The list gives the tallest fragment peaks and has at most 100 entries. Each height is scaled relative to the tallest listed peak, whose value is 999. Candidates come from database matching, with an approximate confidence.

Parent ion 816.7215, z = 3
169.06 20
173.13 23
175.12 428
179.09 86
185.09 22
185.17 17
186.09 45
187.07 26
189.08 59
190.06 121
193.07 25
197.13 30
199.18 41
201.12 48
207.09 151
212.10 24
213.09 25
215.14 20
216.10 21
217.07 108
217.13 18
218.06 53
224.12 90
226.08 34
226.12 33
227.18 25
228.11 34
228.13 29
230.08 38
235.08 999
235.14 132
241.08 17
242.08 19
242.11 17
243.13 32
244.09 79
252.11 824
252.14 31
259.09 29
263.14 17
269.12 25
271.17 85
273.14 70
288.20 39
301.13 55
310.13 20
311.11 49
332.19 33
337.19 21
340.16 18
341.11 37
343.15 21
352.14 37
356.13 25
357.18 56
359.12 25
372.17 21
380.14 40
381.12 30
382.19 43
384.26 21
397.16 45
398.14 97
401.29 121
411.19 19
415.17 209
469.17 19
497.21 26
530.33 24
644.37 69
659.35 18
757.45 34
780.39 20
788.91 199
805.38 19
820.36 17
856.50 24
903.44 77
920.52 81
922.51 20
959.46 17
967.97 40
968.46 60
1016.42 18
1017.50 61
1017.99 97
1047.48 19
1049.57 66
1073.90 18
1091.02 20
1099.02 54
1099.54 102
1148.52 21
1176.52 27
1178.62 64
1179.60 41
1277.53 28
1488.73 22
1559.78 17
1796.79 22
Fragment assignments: {"b2-NH3": 235.08, "b2": 252.11, "y1": 175.12, "b3": 415.17, "y13^2": 788.91, "internal YV-CO": 235.14, "y3": 401.29, "b3-NH3": 398.14, "y18^2 iso1": 1017.99, "a2": 224.12, "y2-NH3": 271.17, "y7": 920.52, "internal NE": 244.09, "y16^2": 903.44, "internal HY-CO": 273.14, "y5": 644.37, "y18^2": 1017.50, "y17^2 iso1": 968.46, "internal INE": 357.18, "internal HY": 301.13, "y19^2": 1099.02, "b3-H2O": 397.16, "internal LI-CO": 199.18, "y17^2": 967.97, "y2": 288.20, "internal GGD": 230.08, "internal NE-H2O": 226.08, "y6": 757.45, "internal EL": 243.13, "internal EE": 259.09, "internal IN": 228.13, "b4-NH3": 497.21, "internal EG": 187.07, "internal EGGD": 359.12, "internal LI": 227.18, "y4": 530.33, "y3-NH3": 384.26, "internal NE-CO": 216.10, "internal EG-H2O": 169.06, "internal EL-CO": 215.14, "y13-NH3^2": 780.39, "y10-NH3^2": 659.35, "internal EE-H2O": 241.08, "internal YV": 263.14, "y17-NH3^2": 959.46, "y13-NH3": 1559.78}
ID: NHYVEGGDAGNREEYINELIR
P(correct): 99%
Not ruled out: none
Calculated mass: 2447.1466 Da; Precursor error: -1.6 ppm; Share of listed intensity explained: 70%; Bonds covered: 12 of 20; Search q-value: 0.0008; Precursor neutral mass: 2447.143 Da

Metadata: Proteolysis was carried out with trypsin. The method of fragmentation was HCD.